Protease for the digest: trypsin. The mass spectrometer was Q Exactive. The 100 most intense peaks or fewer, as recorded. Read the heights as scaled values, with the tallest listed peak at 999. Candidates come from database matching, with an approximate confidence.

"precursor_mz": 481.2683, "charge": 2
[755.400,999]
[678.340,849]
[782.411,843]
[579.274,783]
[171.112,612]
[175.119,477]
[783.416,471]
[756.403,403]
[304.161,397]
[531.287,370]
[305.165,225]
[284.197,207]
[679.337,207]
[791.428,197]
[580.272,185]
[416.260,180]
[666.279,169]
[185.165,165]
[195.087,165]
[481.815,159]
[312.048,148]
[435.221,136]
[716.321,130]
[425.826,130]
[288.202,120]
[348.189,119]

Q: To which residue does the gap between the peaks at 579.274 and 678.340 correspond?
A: The gap amounts to 99.066; the matching residue is valine (V) at residue mass 99.068.

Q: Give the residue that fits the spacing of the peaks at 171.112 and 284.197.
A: A residue mass of 113.084, that of leucine or isoleucine (L/I), matches the observed gap of 113.085.

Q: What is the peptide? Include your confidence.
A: VAIVGSSGSGK, 0.99

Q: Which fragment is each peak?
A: 171.112 is b2 | 284.197 is b3 | 348.189 is y4 | 435.221 is y5 | 579.274 is y7 | 580.272 is y7+i | 678.340 is y8 | 679.337 is y8+i | 791.428 is y9